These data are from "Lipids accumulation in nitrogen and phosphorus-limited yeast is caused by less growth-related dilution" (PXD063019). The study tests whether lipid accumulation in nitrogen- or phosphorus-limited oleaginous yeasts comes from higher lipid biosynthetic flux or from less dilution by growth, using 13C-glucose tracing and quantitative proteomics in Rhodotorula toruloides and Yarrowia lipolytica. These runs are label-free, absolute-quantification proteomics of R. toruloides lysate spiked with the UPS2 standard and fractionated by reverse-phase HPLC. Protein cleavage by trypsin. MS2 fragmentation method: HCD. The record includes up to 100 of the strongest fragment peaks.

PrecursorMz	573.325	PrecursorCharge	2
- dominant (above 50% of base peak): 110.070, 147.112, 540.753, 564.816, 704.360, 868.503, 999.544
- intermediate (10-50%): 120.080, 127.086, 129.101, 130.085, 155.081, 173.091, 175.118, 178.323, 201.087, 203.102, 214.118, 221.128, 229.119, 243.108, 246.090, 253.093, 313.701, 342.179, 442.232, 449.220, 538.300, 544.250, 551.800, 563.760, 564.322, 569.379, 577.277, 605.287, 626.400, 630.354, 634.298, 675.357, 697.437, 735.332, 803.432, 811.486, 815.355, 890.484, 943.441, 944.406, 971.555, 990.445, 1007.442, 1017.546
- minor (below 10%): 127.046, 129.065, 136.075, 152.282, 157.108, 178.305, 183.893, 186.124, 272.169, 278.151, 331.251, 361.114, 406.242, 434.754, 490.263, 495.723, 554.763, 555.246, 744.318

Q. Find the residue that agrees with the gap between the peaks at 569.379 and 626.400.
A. Here the gap is 57.021, a match for glycine (G) with its residue mass of 57.021.

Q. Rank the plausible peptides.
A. RVSLLGAGGGMK 99%

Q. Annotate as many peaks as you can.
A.
ion	m/z
y1-H2O	129.101
y1-NH3	130.085
y1	147.112
internal GAGG	243.108
internal GGM	246.090
y2	278.151
b6^2+	313.701
b9^2+	406.242
b10^2+	434.754
y5	449.220
prec-H2O^2+	564.322
prec-NH3^2+	564.816
b5	569.379
y7	577.277
b6	626.400
b7	697.437
b9	811.486
b10	868.503
y10	890.484
a11	971.555
b11	999.544

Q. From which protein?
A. BY PROTMAP: gi|472583394|gb|EMS21037.1| DASH complex, subunit Spc34 [Rhodosporidium toruloides NP11] gi|647401729|emb|CDR48084.1| RHTO0S16e00936g1_1 [Rhodosporidium toruloides] (FGENESH: predicted gene_2.289, A0A0K3C6G2, Rhodotorula toruloides), residues 322 to 333; it is shared, with other genes numbering 1.

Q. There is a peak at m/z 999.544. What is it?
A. m/z 999.544, ion b11, the first 11 residues (RVSLLGAGGGM), charge 1+.